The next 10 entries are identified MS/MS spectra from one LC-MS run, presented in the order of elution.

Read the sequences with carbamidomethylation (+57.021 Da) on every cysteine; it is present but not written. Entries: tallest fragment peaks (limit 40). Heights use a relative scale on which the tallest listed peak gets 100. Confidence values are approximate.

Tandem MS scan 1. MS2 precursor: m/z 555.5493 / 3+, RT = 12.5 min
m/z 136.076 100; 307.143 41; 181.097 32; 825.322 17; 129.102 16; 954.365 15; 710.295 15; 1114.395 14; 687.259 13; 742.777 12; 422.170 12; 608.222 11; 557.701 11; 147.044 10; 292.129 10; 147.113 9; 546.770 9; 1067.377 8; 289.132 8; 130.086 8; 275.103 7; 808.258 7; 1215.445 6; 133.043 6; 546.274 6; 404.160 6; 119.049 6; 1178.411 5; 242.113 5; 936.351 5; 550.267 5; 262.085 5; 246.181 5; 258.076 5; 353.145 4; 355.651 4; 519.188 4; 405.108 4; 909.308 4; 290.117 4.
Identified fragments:
- 147.113: y1 +K
- 307.143: y2 +C
- 422.170: y3 +D
- 550.267: y4 +K
- 710.295: y5 +C
- 355.651: y5^2
- 825.322: y6 +D
- 954.365: y7 +E
- 1114.395: y8 +C
- 557.701: y8^2
- 1215.445: y9 +T
- 608.222: y9^2
- 687.259: y11^2 +GT
- 292.129: b2 +YQ
- 129.102: y1-H2O
- 130.086: y1-NH3
- 289.132: y2-H2O
- 290.117: y2-NH3
- 404.160: y3-H2O
- 936.351: y7-H2O
- 742.777: y12-NH3^2
- 275.103: b2-NH3
- 262.085: internal-TC
- 405.108: internal-CED
- 519.188: internal-DCKD
- 133.043: imm. C(cam)
- 136.076: imm. Y
Best candidate: YQGTTCEDCKDCK [0.99]

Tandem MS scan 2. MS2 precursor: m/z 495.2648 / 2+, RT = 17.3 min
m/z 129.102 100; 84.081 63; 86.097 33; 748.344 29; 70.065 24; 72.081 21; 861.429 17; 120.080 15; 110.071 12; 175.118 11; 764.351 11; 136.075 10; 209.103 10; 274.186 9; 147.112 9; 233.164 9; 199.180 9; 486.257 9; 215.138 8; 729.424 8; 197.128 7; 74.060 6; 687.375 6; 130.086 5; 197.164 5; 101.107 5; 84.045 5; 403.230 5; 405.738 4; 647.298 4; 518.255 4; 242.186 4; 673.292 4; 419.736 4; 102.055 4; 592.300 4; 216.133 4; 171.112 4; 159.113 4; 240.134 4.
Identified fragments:
- 175.118: y1 +R
- 274.186: y2 +V
- 403.230: y3 +E
- 518.255: y4 +D
- 647.298: y5 +E
- 748.344: y6 +T
- 861.429: y7 +L
- 242.186: b2 +KL
- 101.107: a1
- 486.257: prec-H2O^2
- 72.081: imm. V
- 74.060: imm. T
- 84.045: imm. E-H2O
- 84.081: imm. K-NH3
- 86.097: imm. L/I
- 102.055: imm. E
Best candidate: KLTEDEVR [0.99]

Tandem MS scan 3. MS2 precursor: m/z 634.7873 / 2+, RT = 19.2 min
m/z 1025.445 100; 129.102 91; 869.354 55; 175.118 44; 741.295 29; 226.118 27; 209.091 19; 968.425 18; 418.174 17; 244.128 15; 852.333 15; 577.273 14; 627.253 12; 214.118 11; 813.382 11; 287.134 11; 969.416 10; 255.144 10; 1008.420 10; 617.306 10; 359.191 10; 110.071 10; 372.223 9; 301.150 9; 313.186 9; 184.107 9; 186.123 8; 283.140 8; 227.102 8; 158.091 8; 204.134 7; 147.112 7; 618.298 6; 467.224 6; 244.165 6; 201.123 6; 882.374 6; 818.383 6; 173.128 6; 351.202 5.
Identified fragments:
- 175.118: y1 +R
- 467.224: y3 +YE
- 627.253: y4 +C
- 741.295: y5 +N
- 869.354: y6 +Q
- 968.425: y7 +V
- 1025.445: y8 +G
- 577.273: y9^2 +K
- 244.128: b2 +DK
- 301.150: b3 +G
- 158.091: y1-NH3
- 287.134: y2-NH3
- 852.333: y6-NH3
- 1008.420: y8-NH3
- 226.118: b2-H2O
- 227.102: b2-NH3
- 283.140: b3-H2O
- 186.123: internal-KG
Best candidate: DKGVQNCYER [0.99]

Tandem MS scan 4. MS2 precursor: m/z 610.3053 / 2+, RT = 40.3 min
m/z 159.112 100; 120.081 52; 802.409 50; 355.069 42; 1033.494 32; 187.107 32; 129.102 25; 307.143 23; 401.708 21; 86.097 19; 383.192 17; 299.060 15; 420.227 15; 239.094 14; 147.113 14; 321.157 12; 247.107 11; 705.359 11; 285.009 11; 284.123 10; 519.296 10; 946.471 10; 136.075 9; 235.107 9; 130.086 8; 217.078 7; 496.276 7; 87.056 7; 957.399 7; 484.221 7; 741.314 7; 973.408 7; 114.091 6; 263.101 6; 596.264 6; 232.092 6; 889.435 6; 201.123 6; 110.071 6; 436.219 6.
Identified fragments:
- 147.113: y1 +K
- 307.143: y2 +C
- 420.227: y3 +I
- 519.296: y4 +V
- 705.359: y6 +GE
- 802.409: y7 +P
- 401.708: y7^2
- 889.435: y8 +S
- 946.471: y9 +G
- 1033.494: y10 +S
- 187.107: b2 +SV
- 129.102: y1-H2O
- 130.086: y1-NH3
- 436.219: y8-H2O^2
- 159.112: a2
- 232.092: internal-SGS
- 284.123: internal-PGE
- 383.192: internal-PGEV
- 496.276: internal-PGEVI
- 86.097: imm. L/I
Best candidate: SVSGSPGEVICK [0.99]

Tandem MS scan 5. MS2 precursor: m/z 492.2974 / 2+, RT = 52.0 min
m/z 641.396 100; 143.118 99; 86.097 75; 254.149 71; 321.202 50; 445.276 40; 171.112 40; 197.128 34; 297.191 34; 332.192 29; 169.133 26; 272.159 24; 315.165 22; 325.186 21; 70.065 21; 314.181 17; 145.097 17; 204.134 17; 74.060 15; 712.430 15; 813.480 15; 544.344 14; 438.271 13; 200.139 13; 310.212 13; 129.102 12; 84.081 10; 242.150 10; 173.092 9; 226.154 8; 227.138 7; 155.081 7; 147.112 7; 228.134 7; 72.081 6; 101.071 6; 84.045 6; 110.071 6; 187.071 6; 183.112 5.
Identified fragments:
- 147.112: y1 +K
- 204.134: y2 +G
- 332.192: y3 +Q
- 445.276: y4 +I
- 544.344: y5 +V
- 641.396: y6 +P
- 321.202: y6^2
- 712.430: y7 +A
- 813.480: y8 +T
- 171.112: b2 +GL
- 272.159: b3 +T
- 129.102: y1-H2O
- 314.181: y3-H2O
- 315.165: y3-NH3
- 254.149: b3-H2O
- 325.186: b4-H2O
- 143.118: a2
- 145.097: internal-TA-CO
- 155.081: internal-TA-H2O
- 169.133: internal-PV-CO
- 173.092: internal-TA
- 197.128: internal-PV
- 242.150: internal-IQ
- 310.212: internal-PVI
- 438.271: internal-PVIQ
- 70.065: imm. P
- 72.081: imm. V
- 74.060: imm. T
- 84.045: imm. Q-NH3
- 84.081: imm. K-NH3
- 86.097: imm. L/I
- 101.071: imm. Q
Best candidate: GLTAPVIQGK [0.99]

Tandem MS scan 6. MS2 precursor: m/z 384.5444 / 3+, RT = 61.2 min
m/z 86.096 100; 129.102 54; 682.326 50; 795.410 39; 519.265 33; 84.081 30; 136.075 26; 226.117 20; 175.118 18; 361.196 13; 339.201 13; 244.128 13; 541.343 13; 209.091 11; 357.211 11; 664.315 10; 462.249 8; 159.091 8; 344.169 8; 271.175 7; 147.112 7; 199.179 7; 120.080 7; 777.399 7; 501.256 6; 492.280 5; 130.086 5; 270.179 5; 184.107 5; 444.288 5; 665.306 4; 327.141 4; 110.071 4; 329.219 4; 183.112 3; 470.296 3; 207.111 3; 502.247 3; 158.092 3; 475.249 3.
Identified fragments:
- 175.118: y1 +R
- 361.196: y2 +W
- 519.265: y4 +GT
- 682.326: y5 +Y
- 795.410: y6 +L
- 357.211: b3 +LDK
- 470.296: b4 +L
- 158.092: y1-NH3
- 344.169: y2-NH3
- 501.256: y4-H2O
- 664.315: y5-H2O
- 665.306: y5-NH3
- 777.399: y6-H2O
- 339.201: b3-H2O
- 329.219: a3
- 244.128: internal-DK
- 84.081: imm. K-NH3
- 86.096: imm. L/I
- 136.075: imm. Y
- 159.091: imm. W
Best candidate: LDKLYGTWR [0.99]

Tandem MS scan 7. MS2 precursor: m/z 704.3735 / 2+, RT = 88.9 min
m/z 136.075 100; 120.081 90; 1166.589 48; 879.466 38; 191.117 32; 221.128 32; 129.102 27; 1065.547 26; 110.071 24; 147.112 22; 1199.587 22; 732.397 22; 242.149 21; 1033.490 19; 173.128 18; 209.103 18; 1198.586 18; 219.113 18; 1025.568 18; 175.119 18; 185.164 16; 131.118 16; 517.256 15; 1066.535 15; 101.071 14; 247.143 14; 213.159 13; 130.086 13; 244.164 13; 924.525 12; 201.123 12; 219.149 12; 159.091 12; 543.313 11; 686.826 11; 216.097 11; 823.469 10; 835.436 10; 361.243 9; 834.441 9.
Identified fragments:
- 175.119: y1 +R
- 732.397: y6
- 879.466: y7 +F
- 1065.547: y8 +W
- 1166.589: y9 +T
- 242.149: b2 +LQ
- 101.071: imm. Q
- 120.081: imm. F
- 159.091: imm. W
Best candidate: LQTWFNQTTLR [0.99]

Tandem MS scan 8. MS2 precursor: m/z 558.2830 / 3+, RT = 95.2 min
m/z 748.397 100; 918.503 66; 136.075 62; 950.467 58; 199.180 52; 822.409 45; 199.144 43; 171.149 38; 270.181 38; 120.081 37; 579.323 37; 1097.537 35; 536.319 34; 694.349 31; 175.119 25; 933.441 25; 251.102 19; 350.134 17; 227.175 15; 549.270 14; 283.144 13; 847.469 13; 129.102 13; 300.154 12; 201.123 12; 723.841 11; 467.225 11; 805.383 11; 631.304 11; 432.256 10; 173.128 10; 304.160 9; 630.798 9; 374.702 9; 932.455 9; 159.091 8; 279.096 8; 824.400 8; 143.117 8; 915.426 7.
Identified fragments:
- 175.119: y1 +R
- 304.160: y2 +E
- 432.256: y3 +K
- 579.323: y4 +F
- 694.349: y5 +D
- 822.409: y6 +Q
- 950.467: y7 +Q
- 1097.537: y8 +F
- 549.270: y8^2
- 630.798: y9^2 +Y
- 723.841: y11^2 +AD
- 227.175: b2 +IL
- 805.383: y6-NH3
- 932.455: y7-H2O
- 933.441: y7-NH3
- 467.225: y7-NH3^2
- 199.180: a2
- 251.102: internal-DY-CO
- 279.096: internal-DY
- 300.154: internal-LAD
- 350.134: internal-ADY
- 120.081: imm. F
- 136.075: imm. Y
- 631.304: y9^2 isotope
Best candidate: ILADYFQQDFKER [0.99]
Probably co-isolated: VVAVPDLTFR/2 at m/z 558.82, with b2 199.144, b3 270.181, y4 536.319, y6 748.397, y7 847.469, y8 918.503

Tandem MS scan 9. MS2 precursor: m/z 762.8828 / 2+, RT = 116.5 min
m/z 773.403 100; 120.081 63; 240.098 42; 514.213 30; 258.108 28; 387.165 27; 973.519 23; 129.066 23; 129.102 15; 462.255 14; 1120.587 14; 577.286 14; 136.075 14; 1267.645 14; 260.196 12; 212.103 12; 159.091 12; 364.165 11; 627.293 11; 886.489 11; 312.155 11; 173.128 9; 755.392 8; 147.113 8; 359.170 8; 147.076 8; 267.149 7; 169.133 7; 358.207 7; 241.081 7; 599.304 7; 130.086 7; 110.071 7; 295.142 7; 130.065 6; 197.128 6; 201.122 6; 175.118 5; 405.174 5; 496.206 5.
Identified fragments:
- 147.113: y1 +K
- 260.196: y2 +L
- 462.255: y4 +SD
- 577.286: y5 +D
- 773.403: y7 +PV
- 886.489: y8 +I
- 973.519: y9 +S
- 1120.587: y10 +F
- 1267.645: y11 +F
- 258.108: b2 +EQ
- 405.174: b3 +F
- 129.102: y1-H2O
- 130.086: y1-NH3
- 755.392: y7-H2O
- 240.098: b2-H2O
- 241.081: b2-NH3
- 387.165: b3-H2O
- 169.133: internal-PV-CO
- 173.128: internal-SI-CO
- 197.128: internal-PV
- 201.122: internal-SI
- 267.149: internal-FF-CO
- 295.142: internal-FF
- 312.155: internal-PVD
- 514.213: internal-PVDSD
- 627.293: internal-PVDSDL
- 120.081: imm. F
Best candidate: EQFFSIPVDSDLK [0.99]

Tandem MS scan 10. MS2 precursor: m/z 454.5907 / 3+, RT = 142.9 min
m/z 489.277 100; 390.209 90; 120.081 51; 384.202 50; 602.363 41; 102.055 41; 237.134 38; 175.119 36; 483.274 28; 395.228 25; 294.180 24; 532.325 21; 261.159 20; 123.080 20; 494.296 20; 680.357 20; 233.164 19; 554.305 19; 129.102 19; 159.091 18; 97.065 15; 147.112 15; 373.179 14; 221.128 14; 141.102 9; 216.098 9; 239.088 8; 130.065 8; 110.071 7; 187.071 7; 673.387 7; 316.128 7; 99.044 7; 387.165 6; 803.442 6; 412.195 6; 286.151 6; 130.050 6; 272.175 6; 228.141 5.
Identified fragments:
- 175.119: y1 +R
- 390.209: y3 +SQ
- 489.277: y4 +V
- 602.363: y5 +L
- 673.387: y6 +A
- 261.159: b2 +FL
- 286.151: y2-NH3
- 373.179: y3-NH3
- 233.164: a2
- 216.098: internal-SQ
- 316.128: internal-WE
- 387.165: internal-WEA
- 102.055: imm. E
- 120.081: imm. F
- 159.091: imm. W
Best candidate: FLLWEALVSQR [0.99]

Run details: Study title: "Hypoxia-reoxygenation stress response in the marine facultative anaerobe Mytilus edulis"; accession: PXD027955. The biological material was derived from Mytilus edulis. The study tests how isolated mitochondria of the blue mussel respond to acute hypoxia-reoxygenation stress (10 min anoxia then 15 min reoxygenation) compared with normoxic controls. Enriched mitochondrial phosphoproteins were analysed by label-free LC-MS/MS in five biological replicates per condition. The sample was digested using trypsin. Tandem mass spectra were obtained on Q Exactive.